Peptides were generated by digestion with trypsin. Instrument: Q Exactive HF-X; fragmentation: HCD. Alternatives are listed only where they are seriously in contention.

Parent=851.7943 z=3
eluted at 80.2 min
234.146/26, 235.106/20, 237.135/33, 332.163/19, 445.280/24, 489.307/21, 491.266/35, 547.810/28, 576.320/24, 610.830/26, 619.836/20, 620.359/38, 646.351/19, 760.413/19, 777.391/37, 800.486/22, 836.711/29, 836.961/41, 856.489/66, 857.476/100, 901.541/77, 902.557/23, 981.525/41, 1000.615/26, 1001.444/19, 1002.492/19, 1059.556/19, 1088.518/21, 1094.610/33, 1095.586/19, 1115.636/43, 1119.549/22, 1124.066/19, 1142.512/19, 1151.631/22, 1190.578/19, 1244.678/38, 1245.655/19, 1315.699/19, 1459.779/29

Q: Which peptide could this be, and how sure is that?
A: {"VHQRVPTYLGSAEDVTELINALK": 0.99}

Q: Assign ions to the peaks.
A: 237.135 -> b2 | 445.280 -> y4 | 491.266 -> b8(2+) | 547.810 -> b9(2+) | 576.320 -> b10(2+) | 610.830 -> b11-H2O(2+) | 619.836 -> b11(2+) | 620.359 -> b5 | 646.351 -> b12-H2O(2+) | 777.391 -> b14(2+) | 800.486 -> y7 | 901.541 -> y8 | 981.525 -> b8 | 1000.615 -> y9 | 1094.610 -> b9 | 1115.636 -> y10 | 1151.631 -> b10 | 1244.678 -> y11 | 1315.699 -> y12 | 1459.779 -> y14

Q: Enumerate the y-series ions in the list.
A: y4, y7, y8, y9, y10, y11, y12 and y14.